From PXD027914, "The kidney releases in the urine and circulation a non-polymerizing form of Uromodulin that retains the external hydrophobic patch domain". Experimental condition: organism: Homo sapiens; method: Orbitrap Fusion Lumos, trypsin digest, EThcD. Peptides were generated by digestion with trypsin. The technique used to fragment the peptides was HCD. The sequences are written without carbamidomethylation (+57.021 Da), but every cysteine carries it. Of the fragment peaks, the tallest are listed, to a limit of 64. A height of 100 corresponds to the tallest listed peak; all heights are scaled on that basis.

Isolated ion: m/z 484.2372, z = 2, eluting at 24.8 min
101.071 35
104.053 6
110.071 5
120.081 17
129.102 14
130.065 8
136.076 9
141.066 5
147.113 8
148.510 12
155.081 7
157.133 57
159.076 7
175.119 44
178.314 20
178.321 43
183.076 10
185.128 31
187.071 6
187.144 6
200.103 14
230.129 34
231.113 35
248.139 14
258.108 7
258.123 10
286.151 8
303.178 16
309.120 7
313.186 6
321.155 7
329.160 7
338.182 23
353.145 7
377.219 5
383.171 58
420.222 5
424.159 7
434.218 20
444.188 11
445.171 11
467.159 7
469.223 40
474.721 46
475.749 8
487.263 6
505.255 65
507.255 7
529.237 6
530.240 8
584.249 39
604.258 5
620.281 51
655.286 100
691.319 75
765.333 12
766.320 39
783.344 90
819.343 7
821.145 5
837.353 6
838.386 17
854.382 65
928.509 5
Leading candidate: LAQADMYR (prob. 75%) / IAQADMYR (prob. 25%)
The I/L forms fit the peaks equally well.
Marked peaks under the best match:
y5 655.286
y6 783.344
y7 854.382
y6-H2O(2+) 383.171
a2 157.133
y1 175.119
y3 469.223
y4 584.249
y6-NH3 766.320
Q immonium 101.071
b2 185.128
y2 338.182
AQ internal 200.103
y6-H2O 765.333
Y immonium 136.076
AD-CO internal 159.076
y2-NH3 321.155
AD internal 187.071
y7-NH3 837.353
b3 313.186
M immonium 104.053